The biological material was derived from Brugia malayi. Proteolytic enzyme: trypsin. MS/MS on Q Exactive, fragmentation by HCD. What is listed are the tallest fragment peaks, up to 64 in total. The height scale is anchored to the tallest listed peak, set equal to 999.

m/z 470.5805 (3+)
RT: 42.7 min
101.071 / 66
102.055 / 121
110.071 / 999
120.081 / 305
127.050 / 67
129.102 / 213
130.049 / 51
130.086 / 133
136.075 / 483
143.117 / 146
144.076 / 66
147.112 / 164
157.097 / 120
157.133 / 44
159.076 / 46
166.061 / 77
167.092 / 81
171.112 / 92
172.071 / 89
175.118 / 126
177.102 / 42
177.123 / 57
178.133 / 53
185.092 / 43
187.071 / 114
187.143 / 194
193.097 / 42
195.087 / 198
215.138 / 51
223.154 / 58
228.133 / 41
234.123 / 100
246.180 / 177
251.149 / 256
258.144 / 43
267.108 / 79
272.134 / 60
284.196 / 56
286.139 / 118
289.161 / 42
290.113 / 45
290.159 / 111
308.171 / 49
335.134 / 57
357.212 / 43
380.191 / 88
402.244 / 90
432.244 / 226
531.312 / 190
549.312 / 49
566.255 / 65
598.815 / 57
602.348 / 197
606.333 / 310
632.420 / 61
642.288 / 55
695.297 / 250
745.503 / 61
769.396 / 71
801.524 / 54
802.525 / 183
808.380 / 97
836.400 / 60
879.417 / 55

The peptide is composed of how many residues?
Residues: 13.

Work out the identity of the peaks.
m/z 147.112: y1 +K
m/z 246.180: y2 +V
m/z 432.244: y4 +GE
m/z 531.312: y5 +V
m/z 602.348: y6 +A
m/z 251.149: b2 +LH
m/z 380.191: b3 +E
m/z 566.255: b5 +GE
m/z 695.297: b6 +E
m/z 808.380: b7 +L
m/z 879.417: b8 +A
m/z 129.102: y1-H2O
m/z 130.086: y1-NH3
m/z 357.212: y3-H2O
m/z 223.154: a2
m/z 228.133: internal-AVG
m/z 284.196: internal-LAV
m/z 286.139: internal-VGE
m/z 102.055: Imm-E
m/z 110.071: Imm-H

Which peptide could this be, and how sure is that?
* LHEGEELAVGEVK - confident, 99%